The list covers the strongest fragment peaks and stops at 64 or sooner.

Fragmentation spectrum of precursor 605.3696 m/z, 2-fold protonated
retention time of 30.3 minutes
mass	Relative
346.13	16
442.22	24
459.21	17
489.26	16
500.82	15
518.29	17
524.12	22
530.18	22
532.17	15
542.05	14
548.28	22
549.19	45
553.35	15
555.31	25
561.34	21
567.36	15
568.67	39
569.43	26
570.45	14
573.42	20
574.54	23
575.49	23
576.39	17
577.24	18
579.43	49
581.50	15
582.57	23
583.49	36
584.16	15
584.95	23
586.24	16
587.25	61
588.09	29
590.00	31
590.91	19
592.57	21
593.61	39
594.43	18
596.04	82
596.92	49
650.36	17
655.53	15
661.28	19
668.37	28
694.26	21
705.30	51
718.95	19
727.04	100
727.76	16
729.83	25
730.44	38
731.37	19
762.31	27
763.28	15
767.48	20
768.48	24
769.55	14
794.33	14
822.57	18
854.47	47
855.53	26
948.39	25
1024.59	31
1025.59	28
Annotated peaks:
442.22 y4+
555.31 y5+
596.04 p-H2O++
650.36 y6-H2O+
668.37 y6+
767.48 y7+
768.48 b8+
769.55 b8+ isotope
854.47 y8+
1024.59 y10+
ID: GKGLSVLLSHAK
Probability: 0.99
Modifications: none; Theoretical neutral mass: 1208.7241 Da; Explained intensity: 18%; Cleavages seen: 6 of 11; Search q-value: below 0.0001; Residues whose order the peaks leave open: G1-K2, G3-L4, S9-K12

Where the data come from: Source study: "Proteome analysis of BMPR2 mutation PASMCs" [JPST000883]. Species sampled: Mus musculus. The sample: material: pulmonary artery smooth muscle cells; treatment: hypoxia. The enzyme used for digestion was trypsin. Instrument of acquisition: Orbitrap Fusion ETD. MS2 resolution: low (0.5 m/z tolerance).